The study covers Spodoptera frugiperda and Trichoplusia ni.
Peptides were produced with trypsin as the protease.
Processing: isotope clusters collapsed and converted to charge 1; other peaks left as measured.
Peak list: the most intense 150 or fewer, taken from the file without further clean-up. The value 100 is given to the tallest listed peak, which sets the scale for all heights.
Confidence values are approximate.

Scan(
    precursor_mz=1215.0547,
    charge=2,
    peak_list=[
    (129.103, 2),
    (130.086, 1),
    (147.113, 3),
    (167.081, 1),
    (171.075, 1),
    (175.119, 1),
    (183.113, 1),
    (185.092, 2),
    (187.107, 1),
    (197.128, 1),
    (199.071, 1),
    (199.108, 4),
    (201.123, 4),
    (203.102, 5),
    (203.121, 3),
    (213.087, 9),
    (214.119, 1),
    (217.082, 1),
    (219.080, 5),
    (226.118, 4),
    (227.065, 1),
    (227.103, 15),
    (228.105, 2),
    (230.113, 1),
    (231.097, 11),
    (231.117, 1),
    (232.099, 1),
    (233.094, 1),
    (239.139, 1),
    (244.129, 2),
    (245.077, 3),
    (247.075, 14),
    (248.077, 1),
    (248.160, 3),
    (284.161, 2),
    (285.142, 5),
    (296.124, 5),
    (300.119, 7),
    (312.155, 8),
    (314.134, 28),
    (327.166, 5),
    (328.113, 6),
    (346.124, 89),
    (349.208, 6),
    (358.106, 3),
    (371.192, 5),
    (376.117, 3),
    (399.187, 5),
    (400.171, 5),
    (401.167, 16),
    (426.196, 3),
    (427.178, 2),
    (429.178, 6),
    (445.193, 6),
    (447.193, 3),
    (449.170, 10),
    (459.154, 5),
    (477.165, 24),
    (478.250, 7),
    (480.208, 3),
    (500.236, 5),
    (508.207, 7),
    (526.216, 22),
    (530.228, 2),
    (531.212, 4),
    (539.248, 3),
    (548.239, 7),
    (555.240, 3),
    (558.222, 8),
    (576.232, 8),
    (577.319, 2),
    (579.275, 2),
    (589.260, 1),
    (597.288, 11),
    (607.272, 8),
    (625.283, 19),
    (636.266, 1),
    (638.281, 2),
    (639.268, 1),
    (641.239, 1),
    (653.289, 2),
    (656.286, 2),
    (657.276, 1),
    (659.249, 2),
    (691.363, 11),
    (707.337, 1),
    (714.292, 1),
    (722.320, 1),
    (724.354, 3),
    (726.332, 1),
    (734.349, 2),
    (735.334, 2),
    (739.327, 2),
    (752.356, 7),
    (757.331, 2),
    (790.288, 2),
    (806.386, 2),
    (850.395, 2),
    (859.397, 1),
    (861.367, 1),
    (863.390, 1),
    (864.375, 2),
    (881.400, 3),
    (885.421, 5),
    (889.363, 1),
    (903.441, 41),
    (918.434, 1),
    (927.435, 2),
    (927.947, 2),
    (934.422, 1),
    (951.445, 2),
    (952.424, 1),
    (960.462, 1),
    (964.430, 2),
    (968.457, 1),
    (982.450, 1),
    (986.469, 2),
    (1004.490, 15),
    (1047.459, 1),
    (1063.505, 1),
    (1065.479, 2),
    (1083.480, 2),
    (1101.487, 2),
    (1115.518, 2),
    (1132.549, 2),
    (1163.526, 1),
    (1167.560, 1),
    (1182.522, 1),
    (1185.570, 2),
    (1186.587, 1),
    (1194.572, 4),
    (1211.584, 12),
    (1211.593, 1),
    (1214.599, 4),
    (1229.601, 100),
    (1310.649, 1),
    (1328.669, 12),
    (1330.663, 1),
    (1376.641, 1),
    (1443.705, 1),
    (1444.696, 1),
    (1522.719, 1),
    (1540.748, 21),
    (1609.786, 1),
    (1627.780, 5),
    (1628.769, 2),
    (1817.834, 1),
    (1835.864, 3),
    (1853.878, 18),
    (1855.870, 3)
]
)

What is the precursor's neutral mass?
The m/z less the proton mass (1.00728), all multiplied by 2, is 2428.095 Da.

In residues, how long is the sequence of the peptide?
The peptide has 22 residues.

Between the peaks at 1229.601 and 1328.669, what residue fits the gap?
The gap is 99.068, which matches valine (V), residue mass 99.068.

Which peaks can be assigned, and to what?
147.113: y1 +K, 248.160: y2 +T, 349.208: y3 +T, 478.250: y4 +E, 577.319: y5 +V, 691.363: y6 +N, 806.386: y7 +D, 903.441: y8 +P, 1004.490: y9 +T, 1132.549: y10 +Q, 1229.601: y11 +P, 1328.669: y12 +V, 1443.705: y13 +D, 1540.748: y14 +P, 1627.780: y15 +S, 1853.878: y17 +PE, 927.435: y17(2+), 231.097: b2 +TE, 346.124: b3 +D, 477.165: b4 +M, 576.232: b5 +V, 889.363: b8 +PES, 129.103: y1-H2O, 130.086: y1-NH3, 1115.518: y10-NH3, 1211.584: y11-H2O, 1310.649: y12-H2O, 1835.864: y17-H2O, 918.434: y17-H2O(2+), 968.457: y18-NH3(2+), 213.087: b2-H2O, 328.113: b3-H2O, 459.154: b4-H2O, 558.222: b5-H2O, 203.102: a2, 449.170: a4, 548.239: a5, 861.367: a8, 167.081: int(SP-H2O), 185.092: int(SP), 197.128: int(VP), 199.071: int(ES-H2O), 199.108: int(TP), 203.121: int(MV-CO), 214.119: int(NV), 217.082: int(ES), 219.080: int(DM-CO), 226.118: int(PQ), 227.065: int(ED-H2O), 227.103: int(PE), 230.113: int(QT), 231.117: int(MV), 245.077: int(ED), 247.075: int(DM), 296.124: int(PES-H2O), 300.119: int(SPD), 312.155: int(PDV), 314.134: int(PES), 327.166: int(PQT), 358.106: int(EDM-H2O), 376.117: int(EDM), 399.187: int(SPDV), 426.196: int(PDNV), 526.216: int(PESPD), 539.248: int(PQTPD), 555.240: int(PDNVE), 625.283: int(PESPDV), 653.289: int(PQTPDN), 656.286: int(PDNVET), 228.105: int(PE) isotope, 232.099: b2 isotope, 248.077: int(DM) isotope, 1444.696: y13 isotope

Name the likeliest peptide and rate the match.
  TEDMVPESPDVPQTPDNVETTK, 0.99